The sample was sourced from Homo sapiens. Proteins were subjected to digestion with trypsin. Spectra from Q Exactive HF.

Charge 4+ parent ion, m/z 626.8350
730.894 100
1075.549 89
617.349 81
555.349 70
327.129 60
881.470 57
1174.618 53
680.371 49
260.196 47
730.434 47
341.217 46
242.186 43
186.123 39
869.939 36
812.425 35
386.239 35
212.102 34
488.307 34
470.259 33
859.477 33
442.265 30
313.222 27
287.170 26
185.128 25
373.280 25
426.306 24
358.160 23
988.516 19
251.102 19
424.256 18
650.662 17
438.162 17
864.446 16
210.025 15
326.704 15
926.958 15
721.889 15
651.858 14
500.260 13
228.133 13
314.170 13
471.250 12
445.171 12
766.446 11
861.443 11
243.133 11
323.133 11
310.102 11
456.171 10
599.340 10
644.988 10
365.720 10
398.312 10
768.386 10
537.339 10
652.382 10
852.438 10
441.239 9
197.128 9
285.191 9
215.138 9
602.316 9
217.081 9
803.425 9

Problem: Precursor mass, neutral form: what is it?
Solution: It comes to 2503.311 Da, via (m/z − 1.00728) × 4.

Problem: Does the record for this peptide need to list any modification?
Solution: No modification to report.

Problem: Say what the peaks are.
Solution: 260.196 [y2 +IK] | 373.280 [y3 +I] | 488.307 [y4 +D] | 617.349 [y5 +E] | 730.434 [y6 +I] | 365.720 [y6 2+] | 859.477 [y7 +E] | 988.516 [y8 +E] | 1075.549 [y9 +S] | 1174.618 [y10 +V] | 651.858 [y11 2+ +K] | 680.371 [y12 2+ +G] | 730.894 [y13 2+ +T] | 812.425 [y14 2+ +Y] | 869.939 [y15 2+ +D] | 926.958 [y16 2+ +N] | 650.662 [y17 3+ +P] | 242.186 [b2 +LK] | 313.222 [b3 +A] | 426.306 [b4 +I] | 555.349 [b5 +E] | 326.704 [b6 2+ +P] | 766.446 [b7 +N] | 881.470 [b8 +D] | 441.239 [b8 2+] | 599.340 [y5-H2O] | 721.889 [y13-H2O 2+] | 803.425 [y14-H2O 2+] | 537.339 [b5-H2O] | 864.446 [b8-NH3] | 398.312 [a4] | 185.128 [int(AI)] | 186.123 [int(GK)] | 212.102 [int(PN)] | 215.138 [int(IE-CO)] | 217.081 [int(SE)] | 243.133 [int(IE)] | 285.191 [int(GKV)] | 287.170 [int(TGK)] | 314.170 [int(AIE)] | 327.129 [int(PND)] | 358.160 [int(IED)] | 386.239 [int(TGKV)] | 442.265 [int(KAIE)] | 456.171 [int(EPND)]

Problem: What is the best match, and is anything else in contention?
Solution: LKAIEPNDYTGKVSEEIEDIIK, probability 99%

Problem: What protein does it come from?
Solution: Gamma-glutamylcyclotransferase (GGCT, O75223), residues 160 to 181.